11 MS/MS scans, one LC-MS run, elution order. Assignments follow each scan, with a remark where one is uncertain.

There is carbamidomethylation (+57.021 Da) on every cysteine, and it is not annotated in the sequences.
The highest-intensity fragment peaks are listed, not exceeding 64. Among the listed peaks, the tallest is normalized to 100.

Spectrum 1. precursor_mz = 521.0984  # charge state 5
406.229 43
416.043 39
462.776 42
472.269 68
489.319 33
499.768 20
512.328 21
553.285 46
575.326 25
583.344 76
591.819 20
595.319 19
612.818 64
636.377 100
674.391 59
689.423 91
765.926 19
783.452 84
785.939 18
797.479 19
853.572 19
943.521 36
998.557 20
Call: LVGQIAKRQAVVNPENTFFSVKR
Confidence: 0.60
Other possibilities: something unlisted (0.40)
Labelled peaks: 489.319: y(4); 636.377: y(5); 783.452: y(6); 998.557: y(8); 499.768: y(8)^2; 612.818: y(10)^2; 689.423: b(13)^2

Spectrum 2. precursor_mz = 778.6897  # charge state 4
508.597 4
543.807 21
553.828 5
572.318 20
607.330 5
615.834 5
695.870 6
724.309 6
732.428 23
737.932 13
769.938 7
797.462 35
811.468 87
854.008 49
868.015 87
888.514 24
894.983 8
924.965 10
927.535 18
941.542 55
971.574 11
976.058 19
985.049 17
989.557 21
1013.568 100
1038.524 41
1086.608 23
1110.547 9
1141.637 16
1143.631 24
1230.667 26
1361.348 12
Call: ARVGLKNPNRPIASFIFSGPTGVGKSELAK
Confidence: 0.90
Mass error: -1.8 ppm
Share of listed intensity explained: 71%
Backbone bonds with an ion: 10 of 29
Labelled peaks: 732.428: y(7); 888.514: y(9); 989.557: y(10); 1086.608: y(11); 543.807: y(11)^2; 1143.631: y(12); 572.318: y(12)^2; 1230.667: y(13); 615.834: y(13)^2; 553.828: b(10)^2; 737.932: b(14)^2; 811.468: b(15)^2; 868.015: b(16)^2; 941.542: b(17)^2; 985.049: b(18)^2; 1013.568: b(19)^2; 607.330: y(13)-17^2; 976.058: b(18)-18^2

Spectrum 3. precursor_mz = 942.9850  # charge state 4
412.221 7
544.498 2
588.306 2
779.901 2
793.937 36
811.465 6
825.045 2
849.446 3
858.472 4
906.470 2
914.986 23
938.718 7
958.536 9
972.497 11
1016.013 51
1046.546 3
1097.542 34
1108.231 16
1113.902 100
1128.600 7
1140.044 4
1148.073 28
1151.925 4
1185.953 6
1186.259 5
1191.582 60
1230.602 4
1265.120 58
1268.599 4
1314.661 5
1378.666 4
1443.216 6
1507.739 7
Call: NTTIPTKKEQVFSTYSDNQPGVLIQVYEGERAR
Confidence: 0.90
Mass error: -0.3 ppm
Share of listed intensity explained: 84%
Backbone bonds with an ion: 12 of 32
Labelled peaks: 793.937: y(14)^2; 914.986: y(16)^2; 972.497: y(17)^2; 1016.013: y(18)^2; 1097.542: y(19)^2; 1148.073: y(20)^2; 1191.582: y(21)^2; 1265.120: y(22)^2; 1314.661: y(23)^2; 1378.666: y(24)^2; 1443.216: y(25)^2; 1113.902: y(29)^3; 849.446: y(15)-17^2; 906.470: y(16)-17^2; 412.221: b(4)-18; 779.901: b(14)-17^2; 938.718: p-17^4

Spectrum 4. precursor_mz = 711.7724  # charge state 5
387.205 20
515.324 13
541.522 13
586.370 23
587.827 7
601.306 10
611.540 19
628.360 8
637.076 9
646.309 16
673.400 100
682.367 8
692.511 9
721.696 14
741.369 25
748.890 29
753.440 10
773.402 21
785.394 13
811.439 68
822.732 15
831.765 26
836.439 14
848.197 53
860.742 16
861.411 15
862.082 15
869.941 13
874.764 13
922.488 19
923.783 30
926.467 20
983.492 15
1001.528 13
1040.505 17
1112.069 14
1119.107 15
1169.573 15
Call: VVRDENNNVKLECPAINKQFAAEEISAQVLR
Confidence: 0.90
Mass error: -1.5 ppm
Share of listed intensity explained: 35%
Backbone bonds with an ion: 9 of 30
Labelled peaks: 515.324: y(4); 586.370: y(5); 673.400: y(6); 1040.505: b(9); 869.941: b(15)^2; 926.467: b(16)^2; 983.492: b(17)^2; 741.369: b(19)^3; 923.783: b(24)^3; 861.411: b(15)-17^2

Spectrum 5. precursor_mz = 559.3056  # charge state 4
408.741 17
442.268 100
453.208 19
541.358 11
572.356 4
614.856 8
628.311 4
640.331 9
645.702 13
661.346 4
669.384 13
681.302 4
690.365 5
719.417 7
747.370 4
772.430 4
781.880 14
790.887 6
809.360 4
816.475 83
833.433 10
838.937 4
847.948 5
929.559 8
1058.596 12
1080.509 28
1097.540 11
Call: SVHEPMQTGLKAVDSLVPIGR
Confidence: 0.90
Mass error: +2.0 ppm
Share of listed intensity explained: 47%
Backbone bonds with an ion: 8 of 20
Labelled peaks: 442.268: y(4); 453.208: b(4); 681.302: b(6); 809.360: b(7); 1080.509: b(10); 640.331: b(12)^2; 747.370: b(14)^2; 790.887: b(15)^2; 781.880: b(15)-18^2; 628.311: internal-PMQTGL

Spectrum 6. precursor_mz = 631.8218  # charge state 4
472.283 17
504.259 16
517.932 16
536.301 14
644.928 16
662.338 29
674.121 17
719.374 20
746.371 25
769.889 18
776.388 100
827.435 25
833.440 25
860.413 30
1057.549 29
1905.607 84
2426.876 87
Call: ARFEELNIDLFRKCMEPVEK
Confidence: 0.90
Mass error: -1.3 ppm
Share of listed intensity explained: 41%
Backbone bonds with an ion: 6 of 19
Labelled peaks: 472.283: y(4); 662.338: y(10)^2; 776.388: y(12)^2; 517.932: y(12)^3; 504.259: b(4); 746.371: b(6); 860.413: b(7)

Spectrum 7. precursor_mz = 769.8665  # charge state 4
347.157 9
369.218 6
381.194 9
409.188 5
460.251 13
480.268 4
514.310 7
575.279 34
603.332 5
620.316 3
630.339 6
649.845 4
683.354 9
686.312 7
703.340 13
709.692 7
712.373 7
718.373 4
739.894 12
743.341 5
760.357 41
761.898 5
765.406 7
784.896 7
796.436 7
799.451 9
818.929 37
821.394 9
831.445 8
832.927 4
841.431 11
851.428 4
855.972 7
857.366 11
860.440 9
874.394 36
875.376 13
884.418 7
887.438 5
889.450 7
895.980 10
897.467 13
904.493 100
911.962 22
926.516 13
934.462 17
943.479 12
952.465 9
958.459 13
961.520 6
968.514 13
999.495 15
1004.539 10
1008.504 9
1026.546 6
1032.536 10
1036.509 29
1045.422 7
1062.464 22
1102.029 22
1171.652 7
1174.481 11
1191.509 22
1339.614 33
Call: GFGFVTFKDEKAMKDAIEGMNGQDLDGR
Confidence: 0.90
Mass error: -2.0 ppm
Share of listed intensity explained: 41%
Backbone bonds with an ion: 11 of 27
Labelled peaks: 460.251: y(4); 575.279: y(5); 703.340: y(6); 760.357: y(7); 874.394: y(8); 1062.464: y(10); 1191.509: y(11); 409.188: b(4); 999.495: b(9); 851.428: b(15)^2; 943.479: b(17)^2; 1036.509: b(19)^2; 1102.029: b(20)^2; 686.312: y(6)-17; 743.341: y(7)-17; 857.366: y(8)-17; 1045.422: y(10)-17; 1174.481: y(11)-17; 620.316: b(11)-17^2; 784.896: b(14)-18^2; 934.462: b(17)-18^2; 381.194: a(4)

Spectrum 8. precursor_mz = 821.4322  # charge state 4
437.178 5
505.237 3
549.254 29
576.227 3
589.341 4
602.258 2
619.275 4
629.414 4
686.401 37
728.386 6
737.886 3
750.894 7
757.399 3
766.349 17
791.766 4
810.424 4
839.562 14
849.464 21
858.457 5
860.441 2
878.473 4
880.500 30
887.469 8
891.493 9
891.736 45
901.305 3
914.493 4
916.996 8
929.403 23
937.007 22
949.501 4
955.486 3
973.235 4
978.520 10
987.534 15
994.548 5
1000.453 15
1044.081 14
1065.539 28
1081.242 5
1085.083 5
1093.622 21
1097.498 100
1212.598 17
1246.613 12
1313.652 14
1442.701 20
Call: LVDDASRFLNDKVTKAVITVPAYFNDSQR
Confidence: 0.90
Mass error: -1.4 ppm
Share of listed intensity explained: 46%
Backbone bonds with an ion: 10 of 28
Labelled peaks: 505.237: y(4); 619.275: y(5); 766.349: y(6); 929.403: y(7); 1000.453: y(8); 1097.498: y(9); 549.254: y(9)^2; 1246.613: b(11); 887.469: b(16)^2; 937.007: b(17)^2; 1044.081: b(19)^2; 1093.622: b(20)^2; 602.258: y(5)-17; 728.386: b(13)-18^2; 878.473: b(16)-18^2; 1085.083: b(20)-17^2

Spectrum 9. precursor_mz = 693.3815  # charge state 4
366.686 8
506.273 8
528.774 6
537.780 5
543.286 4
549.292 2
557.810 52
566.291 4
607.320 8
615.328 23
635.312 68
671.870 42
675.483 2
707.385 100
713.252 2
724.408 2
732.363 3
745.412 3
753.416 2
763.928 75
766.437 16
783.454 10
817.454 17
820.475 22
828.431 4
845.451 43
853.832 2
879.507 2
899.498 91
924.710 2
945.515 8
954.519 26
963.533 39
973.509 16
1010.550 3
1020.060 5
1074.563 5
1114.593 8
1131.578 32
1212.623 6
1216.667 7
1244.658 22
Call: RSVYEPLQTGLIAIDSMIPIGRGQR
Confidence: 0.99
Mass error: +0.3 ppm
Share of listed intensity explained: 97%
Backbone bonds with an ion: 13 of 24
Labelled peaks: 783.454: y(7); 557.810: y(10)^2; 615.328: y(11)^2; 671.870: y(12)^2; 707.385: y(13)^2; 763.928: y(14)^2; 820.475: y(15)^2; 899.498: y(17)^2; 963.533: y(18)^2; 1020.060: y(19)^2; 506.273: b(4); 635.312: b(5); 732.363: b(6); 366.686: b(6)^2; 845.451: b(7); 973.509: b(8); 1074.563: b(9); 537.780: b(9)^2; 1131.578: b(10); 566.291: b(10)^2; 1244.658: b(11); 766.437: y(7)-17; 879.507: y(8)-17; 1010.550: y(9)-17; 549.292: y(10)-17^2; 1212.623: y(11)-17; 954.519: y(18)-18^2; 828.431: b(7)-17; 528.774: b(9)-18^2; 607.320: a(5); 817.454: a(7); 945.515: a(8); 1216.667: a(11)

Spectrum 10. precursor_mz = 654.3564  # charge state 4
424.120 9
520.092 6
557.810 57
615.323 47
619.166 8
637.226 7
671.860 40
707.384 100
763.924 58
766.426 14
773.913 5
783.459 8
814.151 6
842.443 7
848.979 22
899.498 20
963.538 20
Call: SVYEPLQTGLIAIDSMIPIGRGQR
Confidence: 0.90
Mass error: +0.6 ppm
Share of listed intensity explained: 89%
Backbone bonds with an ion: 9 of 23
Labelled peaks: 783.459: y(7); 557.810: y(10)^2; 615.323: y(11)^2; 671.860: y(12)^2; 707.384: y(13)^2; 763.924: y(14)^2; 848.979: y(16)^2; 899.498: y(17)^2; 963.538: y(18)^2; 766.426: y(7)-17

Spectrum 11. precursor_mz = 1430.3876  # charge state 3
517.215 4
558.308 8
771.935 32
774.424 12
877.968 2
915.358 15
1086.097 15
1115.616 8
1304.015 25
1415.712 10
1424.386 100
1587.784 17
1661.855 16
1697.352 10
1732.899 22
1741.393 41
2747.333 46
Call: YTDESLVAAAQLSYQYISDRFLPDKAIDLIDEAGSRVR
Confidence: 0.60
Other possibilities: something unlisted (0.40)
Labelled peaks: 774.424: y(7); 1115.616: y(10); 558.308: y(10)^2; 771.935: y(14)^2; 877.968: y(16)^2; 1086.097: y(19)^2; 1741.393: y(31)^2; 1304.015: y(35)^3; 2747.333: b(24); 1587.784: b(28)^2; 1661.855: y(29)-17^2; 1697.352: y(30)-17^2; 1732.899: y(31)-17^2; 1424.386: p-18^3

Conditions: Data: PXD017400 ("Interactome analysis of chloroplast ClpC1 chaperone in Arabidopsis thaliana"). Source organism: Arabidopsis thaliana. In vivo substrate trapping of the chloroplast chaperone CLPC1 in Arabidopsis thaliana. Rosette leaf extracts from plants expressing STREPII-tagged CLPC1 wild type or a Walker B trap mutant were affinity purified and analysed by gel-slice LC-MS/MS to find enriched interactors. Recorded for this sample: material: rosette leaf, StrepTactin affinity eluate. Proteins were proteolysed with trypsin. The data come from Q Exactive.